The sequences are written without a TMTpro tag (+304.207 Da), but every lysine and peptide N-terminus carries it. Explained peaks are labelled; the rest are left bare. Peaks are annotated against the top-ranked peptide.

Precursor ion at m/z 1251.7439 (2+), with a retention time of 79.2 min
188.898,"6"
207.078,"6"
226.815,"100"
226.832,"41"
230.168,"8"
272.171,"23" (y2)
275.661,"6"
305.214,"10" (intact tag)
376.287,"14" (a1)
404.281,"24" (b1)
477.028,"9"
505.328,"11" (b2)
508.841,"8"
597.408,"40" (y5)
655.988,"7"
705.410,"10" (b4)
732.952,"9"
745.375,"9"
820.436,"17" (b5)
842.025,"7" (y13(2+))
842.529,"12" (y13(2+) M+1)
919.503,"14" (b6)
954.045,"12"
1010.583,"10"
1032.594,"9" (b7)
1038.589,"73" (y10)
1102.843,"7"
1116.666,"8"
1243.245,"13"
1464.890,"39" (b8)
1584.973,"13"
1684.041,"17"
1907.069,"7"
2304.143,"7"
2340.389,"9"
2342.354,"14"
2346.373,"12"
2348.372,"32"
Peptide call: VTAEDVLKPGTADILVPR [0.99]
Molecular formula: C100[13C]14H194N24[15N]4O33; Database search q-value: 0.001; Observed mass: 2501.473 Da; Order taken from the database: A3-E4, P9-D13, I14-V16, P17-R18

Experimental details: enzyme=trypsin. Mass spectrometer used: Orbitrap Fusion Lumos.